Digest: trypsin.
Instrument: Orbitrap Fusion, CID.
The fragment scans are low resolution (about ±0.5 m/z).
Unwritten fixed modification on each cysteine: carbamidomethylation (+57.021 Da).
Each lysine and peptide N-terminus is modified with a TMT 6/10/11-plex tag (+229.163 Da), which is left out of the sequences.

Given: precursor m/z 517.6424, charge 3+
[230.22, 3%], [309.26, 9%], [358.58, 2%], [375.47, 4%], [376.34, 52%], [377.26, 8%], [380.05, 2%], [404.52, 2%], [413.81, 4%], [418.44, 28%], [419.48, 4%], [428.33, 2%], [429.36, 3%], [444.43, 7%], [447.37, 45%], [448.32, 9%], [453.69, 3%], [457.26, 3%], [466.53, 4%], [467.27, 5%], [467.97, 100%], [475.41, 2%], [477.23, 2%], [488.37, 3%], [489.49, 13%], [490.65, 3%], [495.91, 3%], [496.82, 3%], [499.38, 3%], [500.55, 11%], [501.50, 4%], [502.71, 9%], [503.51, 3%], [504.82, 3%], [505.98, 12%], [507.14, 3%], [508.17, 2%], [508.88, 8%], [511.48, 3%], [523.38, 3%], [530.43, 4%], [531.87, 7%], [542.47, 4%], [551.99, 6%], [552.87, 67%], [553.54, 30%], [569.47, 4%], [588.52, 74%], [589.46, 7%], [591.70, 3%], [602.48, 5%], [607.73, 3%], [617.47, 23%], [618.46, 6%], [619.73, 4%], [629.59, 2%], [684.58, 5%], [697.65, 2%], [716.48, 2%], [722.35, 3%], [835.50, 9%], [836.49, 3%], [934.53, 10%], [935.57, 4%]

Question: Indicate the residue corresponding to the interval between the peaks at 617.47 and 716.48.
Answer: The gap equals 99.01 and corresponds to valine (V), which has a residue mass of 99.07.

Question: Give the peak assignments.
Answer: y4^2 (309.26); y1 (376.34); y1 M+1 (377.26); b5^2 (418.44); y2-H2O (429.36); y2 (447.37); y2 M+1 (448.32); b6^2 (467.97); b8^2 (552.87); b9^2 (588.52); y4 (617.47); y4 M+1 (618.46); y5 (716.48); b4 (722.35); b5 (835.50); b5 M+1 (836.49); b6 (934.53); b6 M+1 (935.57)

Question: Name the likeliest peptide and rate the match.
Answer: GFCQLVVAAK
Conf.: almost certain

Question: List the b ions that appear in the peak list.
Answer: b4, b5, b6, b8 and b9.